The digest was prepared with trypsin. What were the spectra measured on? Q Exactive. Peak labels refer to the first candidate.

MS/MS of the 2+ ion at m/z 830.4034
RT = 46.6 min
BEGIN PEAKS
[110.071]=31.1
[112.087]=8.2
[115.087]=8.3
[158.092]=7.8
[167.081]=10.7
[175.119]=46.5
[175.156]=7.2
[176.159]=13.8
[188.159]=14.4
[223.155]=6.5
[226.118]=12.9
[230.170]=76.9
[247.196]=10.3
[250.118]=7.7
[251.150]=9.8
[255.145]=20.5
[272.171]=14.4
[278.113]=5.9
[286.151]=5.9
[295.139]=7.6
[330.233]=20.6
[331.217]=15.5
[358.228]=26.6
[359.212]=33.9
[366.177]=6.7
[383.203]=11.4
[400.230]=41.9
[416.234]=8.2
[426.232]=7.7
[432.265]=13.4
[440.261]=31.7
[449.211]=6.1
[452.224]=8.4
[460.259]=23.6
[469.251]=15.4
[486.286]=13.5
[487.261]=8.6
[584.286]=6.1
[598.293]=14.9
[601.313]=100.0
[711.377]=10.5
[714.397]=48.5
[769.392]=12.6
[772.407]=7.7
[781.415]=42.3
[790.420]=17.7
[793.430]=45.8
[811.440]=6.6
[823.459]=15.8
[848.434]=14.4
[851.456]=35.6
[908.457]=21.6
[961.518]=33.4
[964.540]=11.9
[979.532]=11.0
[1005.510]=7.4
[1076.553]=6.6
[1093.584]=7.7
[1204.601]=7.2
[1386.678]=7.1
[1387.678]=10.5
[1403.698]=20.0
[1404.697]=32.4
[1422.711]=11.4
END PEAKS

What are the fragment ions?
601.313,b3
230.170,tag ion
714.397,b4
175.119,y1
781.415,parent-98(2+)
400.230,y3
851.456,b5
961.518,y8-98
110.071,immonium H
358.228,b1
330.233,a1
823.459,a5
469.251,y4-98
598.293,y5-98
848.434,y7-98
486.286,b2
226.118,internal PQ
964.540,b6
383.203,y3-17
711.377,y6-98
251.150,internal LH
112.087,immonium R-17
158.092,y1-17
1093.584,b7
426.232,b5(2+)
1204.601,y10-98
366.177,internal DLH
1076.553,b7-17
223.155,internal LH-28
584.286,b3-17
286.151,y2-17

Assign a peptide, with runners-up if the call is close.
[TMT6plex]-QQDLHLES[Phospho]PQR, 0.99